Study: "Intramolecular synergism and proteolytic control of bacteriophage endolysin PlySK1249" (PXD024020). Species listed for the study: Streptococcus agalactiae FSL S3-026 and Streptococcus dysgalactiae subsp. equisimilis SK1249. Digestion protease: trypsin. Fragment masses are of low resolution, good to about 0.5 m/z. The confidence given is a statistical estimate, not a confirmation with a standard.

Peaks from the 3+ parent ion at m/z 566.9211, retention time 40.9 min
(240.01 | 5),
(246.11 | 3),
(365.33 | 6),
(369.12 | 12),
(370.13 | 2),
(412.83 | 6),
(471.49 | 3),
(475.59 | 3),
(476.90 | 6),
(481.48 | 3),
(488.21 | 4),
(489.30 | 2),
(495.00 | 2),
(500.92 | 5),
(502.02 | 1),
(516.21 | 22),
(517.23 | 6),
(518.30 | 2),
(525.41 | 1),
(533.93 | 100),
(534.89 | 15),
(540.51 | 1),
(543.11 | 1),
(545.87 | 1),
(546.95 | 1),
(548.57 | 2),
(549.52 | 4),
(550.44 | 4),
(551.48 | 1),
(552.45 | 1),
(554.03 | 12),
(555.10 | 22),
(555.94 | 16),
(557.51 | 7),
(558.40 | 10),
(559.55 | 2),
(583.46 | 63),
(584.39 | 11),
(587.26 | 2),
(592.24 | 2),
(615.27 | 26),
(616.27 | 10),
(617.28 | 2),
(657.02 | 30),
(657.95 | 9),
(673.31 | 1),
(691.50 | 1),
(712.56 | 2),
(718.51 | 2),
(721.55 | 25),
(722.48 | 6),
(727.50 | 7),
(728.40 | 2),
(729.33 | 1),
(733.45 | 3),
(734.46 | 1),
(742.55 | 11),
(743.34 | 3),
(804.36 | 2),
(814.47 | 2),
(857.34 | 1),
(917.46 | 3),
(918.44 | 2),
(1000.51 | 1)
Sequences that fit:
1) EQEFVNQYHYDAR	99%
Modifications: none
Molecular formula: C75H103N21O25
Mass error: -1.1 ppm
Bond coverage: 7 of 12
Measured neutral mass: 1697.741 Da
Residues whose order the peaks leave open: E1-Q2, Y8-D11, A12-R13
Interpreted peaks: b2-18 (240.01), y2 (246.11), b6-18(2+) (365.33), b3-18 (369.12), b3-18 isotope (370.13), y6(2+) (412.83), y7(2+) (476.90), b4-18 (516.21), y8(2+) (533.93), y9(2+) (583.46), b5-18 (615.27), y10(2+) (657.02), y11(2+) (721.55), b11(2+) (727.50)